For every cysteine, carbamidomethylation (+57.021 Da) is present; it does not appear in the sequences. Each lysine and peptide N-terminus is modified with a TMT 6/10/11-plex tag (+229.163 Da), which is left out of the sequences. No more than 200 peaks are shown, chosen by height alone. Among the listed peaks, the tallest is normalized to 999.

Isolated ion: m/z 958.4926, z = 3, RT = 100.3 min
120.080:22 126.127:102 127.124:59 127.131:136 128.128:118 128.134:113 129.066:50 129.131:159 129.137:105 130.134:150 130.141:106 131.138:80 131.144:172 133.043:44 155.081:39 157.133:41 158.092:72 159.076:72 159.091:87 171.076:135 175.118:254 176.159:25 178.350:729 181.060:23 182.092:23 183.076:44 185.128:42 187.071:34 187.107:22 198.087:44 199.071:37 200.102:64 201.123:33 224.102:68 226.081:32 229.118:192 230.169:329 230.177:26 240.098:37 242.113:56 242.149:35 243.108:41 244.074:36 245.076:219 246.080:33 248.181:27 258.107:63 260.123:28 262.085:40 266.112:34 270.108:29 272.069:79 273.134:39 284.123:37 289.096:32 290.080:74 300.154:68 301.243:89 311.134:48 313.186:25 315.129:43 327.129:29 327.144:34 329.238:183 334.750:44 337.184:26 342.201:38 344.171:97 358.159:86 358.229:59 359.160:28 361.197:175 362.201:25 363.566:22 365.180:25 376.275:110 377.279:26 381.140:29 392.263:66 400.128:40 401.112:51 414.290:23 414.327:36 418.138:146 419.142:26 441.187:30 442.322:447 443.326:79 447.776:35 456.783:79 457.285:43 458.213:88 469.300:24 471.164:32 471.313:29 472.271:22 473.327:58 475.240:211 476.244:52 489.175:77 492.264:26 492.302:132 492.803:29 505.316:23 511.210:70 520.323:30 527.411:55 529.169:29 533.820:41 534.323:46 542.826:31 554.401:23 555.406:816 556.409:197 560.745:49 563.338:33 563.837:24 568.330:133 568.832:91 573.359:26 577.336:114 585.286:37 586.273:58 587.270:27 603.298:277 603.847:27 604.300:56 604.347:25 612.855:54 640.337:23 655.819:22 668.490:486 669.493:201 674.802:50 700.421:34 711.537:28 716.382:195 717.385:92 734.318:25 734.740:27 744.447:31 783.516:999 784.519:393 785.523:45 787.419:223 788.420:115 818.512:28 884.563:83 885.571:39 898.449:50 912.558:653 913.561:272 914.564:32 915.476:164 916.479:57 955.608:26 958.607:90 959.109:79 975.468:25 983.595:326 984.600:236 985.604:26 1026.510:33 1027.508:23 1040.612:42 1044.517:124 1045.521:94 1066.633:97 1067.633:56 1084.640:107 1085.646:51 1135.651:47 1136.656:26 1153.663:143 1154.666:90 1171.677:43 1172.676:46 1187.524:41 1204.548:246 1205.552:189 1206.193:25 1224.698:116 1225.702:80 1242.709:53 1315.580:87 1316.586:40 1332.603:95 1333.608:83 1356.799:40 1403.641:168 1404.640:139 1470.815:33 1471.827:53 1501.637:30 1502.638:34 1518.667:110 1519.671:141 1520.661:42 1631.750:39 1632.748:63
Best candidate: VLILDEATSALDAQCEQALQNWR
Match probability: 99%
Close rivals: -
Calculated mass: 2872.4592 Da
Bonds covered: 22 of 22
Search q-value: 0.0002
Taxon: Mus musculus
Order not fixed by the main ion series: none
Matched peaks: 783.516 b5, 555.406 b3, 912.558 b6, 668.490 b4, 442.322 b2, 784.519 b5 M+1, 230.169 whole tag, 983.595 b7, 603.298 y4, 913.561 b6 M+1, 175.118 y1, 1204.548 y9, 984.600 b7 M+1, 787.419 y6, 245.076 internal-DE, 475.240 y3, 669.493 b4 M+1, 556.409 b3 M+1, 716.382 y5, 229.118 internal-LD, 1205.552 y9 M+1, 329.238 b1, 361.197 y2, 131.144 reporter, 1403.641 y11, 915.476 y7, 129.131 reporter, 130.134 reporter, 418.138 internal-QCE, 1153.663 b9-H2O, 1519.671 y12 M+1, 1404.640 y11 M+1, 127.131 reporter, 1044.517 y8, 128.128 reporter, 1224.698 b10-H2O, 788.420 y6 M+1, 128.134 reporter, 1518.667 y12, 1084.640 b8, 130.141 reporter, 129.137 reporter, 126.127 reporter, 344.171 y2-NH3, 1066.633 b8-H2O, 1332.603 y10, 1045.521 y8 M+1, 717.385 y5 M+1, 1154.666 b9-H2O M+1, 301.243 a1, 458.213 y3-NH3, 1315.580 y10-NH3, 159.091 immonium W, 358.159 internal-LDE, 1333.608 y10 M+1, 884.563 a6, 1225.702 b10-H2O M+1, 131.138 reporter, 443.326 b2 M+1, 272.069 internal-CE-H2O, 489.175 internal-AQCE, 290.080 internal-CE, 158.092 y1-NH3, 159.076 internal-SA, 300.154 internal-ALD, 200.102 internal-AQ, 258.107 internal-EQ, 1632.748 y13 M+1, 127.124 reporter, 586.273 y4-NH3, 916.479 y7 M+1, 1067.633 b8-H2O M+1, 242.113 internal-ATS-H2O, 604.300 y4 M+1, 527.411 a3, 1471.827 b12 M+1, 1242.709 b10, 476.244 y3 M+1, 1085.646 b8 M+1, 898.449 y7-NH3, 1172.676 b9 M+1, 785.523 b5 M+2, 133.043 immonium C(cam), 315.129 internal-DAQ, 1171.677 b9, 1520.661 y12 M+2, 185.128 internal-AL, 1187.524 y9-NH3, 243.108 internal-QN, 157.133 internal-AL-CO, 262.085 internal-CE-CO, 400.128 internal-QCE-H2O, 1316.586 y10-NH3 M+1, 885.571 a6 M+1, 1631.750 y13, 342.201 internal-ILD, 240.098 internal-EQ-H2O, 585.286 y4-H2O, 414.327 a2, 242.149 internal-LQ, 1502.638 y12-NH3 M+1, 187.071 internal-DA, 1026.510 y8-H2O, 246.080 internal-DE M+1, 201.123 internal-LD-CO, 1470.815 b12, 289.096 internal-QC, 914.564 b6 M+2, 1501.637 y12-NH3, 359.160 internal-LDE M+1, 260.123 internal-ATS, 419.142 internal-QCE M+1, 985.604 b7 M+2, 362.201 y2 M+1, 313.186 internal-QAL, 1027.508 y8-H2O M+1

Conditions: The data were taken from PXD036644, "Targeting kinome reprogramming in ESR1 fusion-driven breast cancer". The study's record names Homo sapiens and Mus musculus. Conditions of this sample: material: patient-derived xenograft tumor; clinical group: ER-positive breast cancer; fraction: 04. Digested with trypsin. Mass spectrometer: LTQ Orbitrap. Fragmentation method: HCD.